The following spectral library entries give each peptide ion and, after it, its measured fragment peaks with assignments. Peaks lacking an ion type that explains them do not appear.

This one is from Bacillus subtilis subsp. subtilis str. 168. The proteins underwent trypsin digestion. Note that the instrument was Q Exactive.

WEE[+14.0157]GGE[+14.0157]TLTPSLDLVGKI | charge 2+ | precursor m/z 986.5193
159.0917	599	imm. W
258.1083	68	int(E[+14.0157]GG)
260.1976	206	y2
288.1350	197	a2
316.1290	578	b2
317.2184	529	y3
328.1871	55	int(DLV)
401.1660	64	int(E[+14.0157]GGE[+14.0157])
413.2029	125	int(PSLD)
416.2874	146	y4
459.1894	132	b3
526.2866	93	int(PSLDL)
529.3699	111	y5
625.3594	142	int(PSLDLV)
644.3978	84	y6
941.5681	999	y9
1013.4628	83	b9-H2O
1042.6154	582	y10
1155.7075	254	y11
1256.7524	458	y12
1399.7994	69	y13
1456.8289	120	y14
1513.8478	171	y15
Probability: 0.90